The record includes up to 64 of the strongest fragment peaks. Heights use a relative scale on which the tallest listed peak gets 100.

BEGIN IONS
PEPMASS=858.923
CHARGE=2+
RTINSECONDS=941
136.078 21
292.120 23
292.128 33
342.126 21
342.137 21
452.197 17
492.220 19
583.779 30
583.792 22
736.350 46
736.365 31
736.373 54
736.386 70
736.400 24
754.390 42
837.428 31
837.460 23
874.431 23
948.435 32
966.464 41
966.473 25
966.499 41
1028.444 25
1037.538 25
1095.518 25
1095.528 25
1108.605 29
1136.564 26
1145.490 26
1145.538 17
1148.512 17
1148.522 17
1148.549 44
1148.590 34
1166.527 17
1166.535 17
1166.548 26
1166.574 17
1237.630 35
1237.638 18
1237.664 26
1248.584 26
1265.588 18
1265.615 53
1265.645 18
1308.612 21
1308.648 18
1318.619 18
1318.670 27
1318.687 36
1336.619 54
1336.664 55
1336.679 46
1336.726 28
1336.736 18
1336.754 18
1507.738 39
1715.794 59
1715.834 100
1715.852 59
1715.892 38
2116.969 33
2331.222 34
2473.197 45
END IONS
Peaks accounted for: 1336.664 -> b(13), 736.373 -> b(7)-H2O, 1265.615 -> b(12), 754.390 -> b(7), 966.464 -> b(9), 1237.630 -> a(12), 292.128 -> internal-AYG, 948.435 -> b(9)-H2O, 583.779 -> b(11) 2+, 1248.584 -> b(12)-NH3, 1166.548 -> b(11), 1095.518 -> b(10), 342.126 -> internal-PDE, 136.078 -> Y immonium, 1318.619 -> b(13)-H2O, 1308.648 -> a(13), 1148.522 -> b(11)-H2O
Proposed sequence: EPSRGINPDEAVAYGAA
Chance of being right: 90%
Mods: none
Organism: Homo sapiens

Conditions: In terms of species, the sample is from Homo sapiens. Conditions of this sample: run type: fraction series; strain: IHW09023; material: HLA-homozygous B lymphoblastoid cells; medium: RPMI with 15% fetal bovine serum and sodium pyruvate; extract: HLA-DQ-bound peptides (SPVL3 antibody affinity eluate); fraction: RP-HPLC fraction 19. No protease was added before measurement. What were the spectra measured on? TripleTOF 5600.